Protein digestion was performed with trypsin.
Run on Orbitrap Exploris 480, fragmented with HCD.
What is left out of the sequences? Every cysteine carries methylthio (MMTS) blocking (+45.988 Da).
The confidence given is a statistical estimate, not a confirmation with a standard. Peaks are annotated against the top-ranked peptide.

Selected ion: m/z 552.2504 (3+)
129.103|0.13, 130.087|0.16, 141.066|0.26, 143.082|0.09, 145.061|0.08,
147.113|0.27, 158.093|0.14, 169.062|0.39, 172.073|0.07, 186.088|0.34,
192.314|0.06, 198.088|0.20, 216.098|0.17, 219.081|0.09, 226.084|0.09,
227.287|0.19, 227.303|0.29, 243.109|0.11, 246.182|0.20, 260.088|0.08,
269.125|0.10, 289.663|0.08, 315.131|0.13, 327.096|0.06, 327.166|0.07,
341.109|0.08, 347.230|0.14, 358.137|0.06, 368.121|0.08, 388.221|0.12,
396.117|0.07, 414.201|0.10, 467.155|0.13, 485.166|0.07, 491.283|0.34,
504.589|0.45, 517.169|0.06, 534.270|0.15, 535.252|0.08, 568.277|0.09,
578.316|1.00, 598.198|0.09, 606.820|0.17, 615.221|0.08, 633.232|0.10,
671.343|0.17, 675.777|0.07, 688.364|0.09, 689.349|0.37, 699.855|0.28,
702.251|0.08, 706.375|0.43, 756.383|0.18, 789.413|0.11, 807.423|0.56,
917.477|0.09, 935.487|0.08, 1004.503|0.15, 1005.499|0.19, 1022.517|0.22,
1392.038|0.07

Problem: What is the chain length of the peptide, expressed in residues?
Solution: Residues: 17.

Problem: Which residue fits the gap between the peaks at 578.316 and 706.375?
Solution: It works out to 128.059, which fits glutamine (Q) (residue mass 128.059).

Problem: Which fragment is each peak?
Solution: 147.113 y1 | 246.182 y2 | 347.230 y3 | 491.283 y5 | 578.316 y6 | 289.663 y6^2 | 706.375 y7 | 807.423 y8 | 935.487 y9 | 1022.517 y10 | 186.088 b2 | 243.109 b3 | 358.137 b4 | 633.232 b7 | 129.103 y1-H2O | 130.087 y1-NH3 | 688.364 y7-H2O | 689.349 y7-NH3 | 789.413 y8-H2O | 917.477 y9-H2O | 1004.503 y10-H2O | 568.277 y11-H2O^2 | 169.062 b2-NH3 | 226.084 b3-NH3 | 341.109 b4-NH3 | 485.166 b6-NH3 | 615.221 b7-H2O | 702.251 b8-H2O | 158.093 a2 | 145.061 internal GS | 172.073 internal NG | 198.088 internal SQ-H2O | 216.098 internal SQ | 219.081 internal SM | 260.088 internal DGS | 1005.499 y10-H2O 13C

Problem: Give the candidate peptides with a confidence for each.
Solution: ANGDGSMSQTQSGSTVK [99%]

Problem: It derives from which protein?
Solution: Protease 1 (P15636, Achromobacter lyticus), residues 295 to 311.